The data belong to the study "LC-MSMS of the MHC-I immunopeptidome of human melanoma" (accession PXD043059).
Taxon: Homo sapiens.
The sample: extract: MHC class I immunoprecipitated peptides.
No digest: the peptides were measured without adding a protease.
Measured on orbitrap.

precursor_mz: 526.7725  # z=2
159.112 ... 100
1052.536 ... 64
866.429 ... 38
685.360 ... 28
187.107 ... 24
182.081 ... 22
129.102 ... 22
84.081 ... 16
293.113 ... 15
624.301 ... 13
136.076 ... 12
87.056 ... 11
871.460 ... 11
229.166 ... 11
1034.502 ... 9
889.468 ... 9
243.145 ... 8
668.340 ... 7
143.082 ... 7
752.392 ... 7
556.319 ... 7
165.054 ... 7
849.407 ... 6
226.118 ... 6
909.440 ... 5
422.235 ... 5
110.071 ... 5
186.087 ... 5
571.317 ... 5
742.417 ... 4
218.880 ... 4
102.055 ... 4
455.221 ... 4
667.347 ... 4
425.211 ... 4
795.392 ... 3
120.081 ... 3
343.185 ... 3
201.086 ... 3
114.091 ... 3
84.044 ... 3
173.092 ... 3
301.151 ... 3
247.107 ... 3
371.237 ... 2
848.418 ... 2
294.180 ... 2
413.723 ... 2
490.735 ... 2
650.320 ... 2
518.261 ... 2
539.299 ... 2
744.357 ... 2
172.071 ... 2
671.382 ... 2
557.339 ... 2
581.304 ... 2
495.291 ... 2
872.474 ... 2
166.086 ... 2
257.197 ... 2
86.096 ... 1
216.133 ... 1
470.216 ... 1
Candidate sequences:
  SVNKKNAEY [99%]
Chemical formula: C45H73N13O16
Bond coverage: 7 of 8
From protein: Tubulin monoglutamylase TTLL4 (TTLL4, Q14679)
Position in protein: 812-820
Neutral mass: 1051.530 Da
Labelled peaks:
* 84.044 = immonium E-18
* 84.081 = immonium K-17
* 87.056 = immonium N
* 102.055 = immonium E
* 136.076 = immonium Y
* 159.112 = a(2)
* 173.092 = internal-AE-28
* 182.081 = y(1)
* 186.087 = internal-NA
* 187.107 = b(2)
* 201.086 = internal-AE
* 243.145 = internal-NK
* 257.197 = internal-KK
* 293.113 = y(2)-18
* 301.151 = b(3)
* 371.237 = internal-NKK
* 425.211 = y(7)-17(2+)
* 518.261 = p-17(2+)
* 557.339 = b(5)
* 624.301 = y(5)
* 671.382 = b(6)
* 742.417 = b(7)
* 752.392 = y(6)
* 848.418 = y(7)-18
* 849.407 = y(7)-17
* 866.429 = y(7)
* 871.460 = b(8)
* 1052.536 = p